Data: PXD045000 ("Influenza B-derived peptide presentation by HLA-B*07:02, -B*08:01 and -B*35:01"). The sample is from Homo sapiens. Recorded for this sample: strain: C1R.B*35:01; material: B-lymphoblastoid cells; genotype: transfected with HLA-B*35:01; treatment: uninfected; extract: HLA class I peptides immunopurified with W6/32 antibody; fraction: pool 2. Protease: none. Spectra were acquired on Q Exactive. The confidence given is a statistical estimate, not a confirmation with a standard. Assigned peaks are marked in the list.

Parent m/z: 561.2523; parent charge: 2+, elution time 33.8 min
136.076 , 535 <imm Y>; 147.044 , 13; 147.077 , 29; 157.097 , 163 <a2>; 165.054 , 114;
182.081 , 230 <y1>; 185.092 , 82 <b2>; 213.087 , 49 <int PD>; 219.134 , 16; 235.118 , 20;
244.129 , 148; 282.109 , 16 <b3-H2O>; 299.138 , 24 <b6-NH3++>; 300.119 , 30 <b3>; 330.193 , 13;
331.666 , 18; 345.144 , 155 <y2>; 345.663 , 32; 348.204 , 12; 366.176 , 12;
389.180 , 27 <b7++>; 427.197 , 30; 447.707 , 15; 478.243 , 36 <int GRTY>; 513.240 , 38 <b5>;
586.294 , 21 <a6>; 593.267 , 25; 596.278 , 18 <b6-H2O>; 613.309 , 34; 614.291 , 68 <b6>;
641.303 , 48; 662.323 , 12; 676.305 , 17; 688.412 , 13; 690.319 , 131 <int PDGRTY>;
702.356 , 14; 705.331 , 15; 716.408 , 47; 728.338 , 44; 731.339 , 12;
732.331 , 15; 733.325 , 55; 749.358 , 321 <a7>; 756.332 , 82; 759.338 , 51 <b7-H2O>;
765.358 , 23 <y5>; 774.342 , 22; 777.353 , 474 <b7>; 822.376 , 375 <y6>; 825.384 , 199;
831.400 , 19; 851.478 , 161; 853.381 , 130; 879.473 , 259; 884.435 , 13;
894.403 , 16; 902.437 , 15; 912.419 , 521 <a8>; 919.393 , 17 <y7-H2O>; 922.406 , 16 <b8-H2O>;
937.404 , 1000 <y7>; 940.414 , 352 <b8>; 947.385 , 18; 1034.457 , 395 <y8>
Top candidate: SPDGRTYYY
Reliability: very strong
Elemental formula: C51H68N12O17
Calculated mass: 1120.4825 Da
Explained intensity: 75%
Bonds covered: 8 of 8
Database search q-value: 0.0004
From protein: Pre-mRNA-processing factor 40 homolog A (PRPF40A, O75400)
Order not fixed by the main ion series: none